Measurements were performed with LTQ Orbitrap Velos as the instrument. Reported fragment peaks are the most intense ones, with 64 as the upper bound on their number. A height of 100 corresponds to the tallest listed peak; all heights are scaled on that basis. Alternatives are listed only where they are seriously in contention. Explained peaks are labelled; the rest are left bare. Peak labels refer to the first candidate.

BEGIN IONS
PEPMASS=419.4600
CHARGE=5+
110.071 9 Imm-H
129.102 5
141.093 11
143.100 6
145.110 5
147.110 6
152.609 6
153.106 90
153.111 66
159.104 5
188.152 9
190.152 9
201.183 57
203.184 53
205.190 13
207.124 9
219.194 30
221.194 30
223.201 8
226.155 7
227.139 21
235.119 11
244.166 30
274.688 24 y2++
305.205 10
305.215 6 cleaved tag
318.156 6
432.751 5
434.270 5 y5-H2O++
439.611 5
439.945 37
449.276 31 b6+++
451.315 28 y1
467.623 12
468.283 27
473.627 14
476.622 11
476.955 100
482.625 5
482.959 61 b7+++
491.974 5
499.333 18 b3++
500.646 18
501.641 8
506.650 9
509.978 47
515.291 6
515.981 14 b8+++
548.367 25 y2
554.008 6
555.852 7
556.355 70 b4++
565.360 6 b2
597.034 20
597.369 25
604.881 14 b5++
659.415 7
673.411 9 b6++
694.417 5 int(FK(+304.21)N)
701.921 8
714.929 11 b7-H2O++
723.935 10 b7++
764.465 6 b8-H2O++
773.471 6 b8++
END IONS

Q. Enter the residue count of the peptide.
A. It has 10 residues.

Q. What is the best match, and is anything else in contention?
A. (+304.21)-LFK(+304.21)NPHTVPK(+304.21) 0.90